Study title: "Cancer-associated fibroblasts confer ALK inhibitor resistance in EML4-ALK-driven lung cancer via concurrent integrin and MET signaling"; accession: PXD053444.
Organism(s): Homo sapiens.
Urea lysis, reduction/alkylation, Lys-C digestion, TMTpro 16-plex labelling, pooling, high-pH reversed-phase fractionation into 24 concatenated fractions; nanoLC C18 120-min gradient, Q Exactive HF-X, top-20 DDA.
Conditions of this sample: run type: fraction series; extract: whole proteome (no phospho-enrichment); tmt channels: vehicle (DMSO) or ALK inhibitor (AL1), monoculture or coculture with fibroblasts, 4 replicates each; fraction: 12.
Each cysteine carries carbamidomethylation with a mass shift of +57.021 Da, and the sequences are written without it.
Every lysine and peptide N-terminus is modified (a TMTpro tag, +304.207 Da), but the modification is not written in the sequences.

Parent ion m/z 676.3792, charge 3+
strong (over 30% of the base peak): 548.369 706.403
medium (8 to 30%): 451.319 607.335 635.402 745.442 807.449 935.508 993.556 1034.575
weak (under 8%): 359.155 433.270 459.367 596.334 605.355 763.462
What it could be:
- QSSVTQVTEQSPK (0.99)
Mods: only the fixed ones | Calculated mass: 2026.1192 Da | Matched intensity: 92% | Bond coverage: 10 of 12 | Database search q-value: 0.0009 | Taxon: Homo sapiens | Observed mass: 2026.116 Da | Order taken from the database: T8-E9
Fragment ions:
359.16	internal-TEQ
433.27	b1
451.32	y1
548.37	y2
607.34	b3
635.40	y3
706.40	b4
763.46	y4
807.45	b5
935.51	b6
993.56	y6
1034.58	b7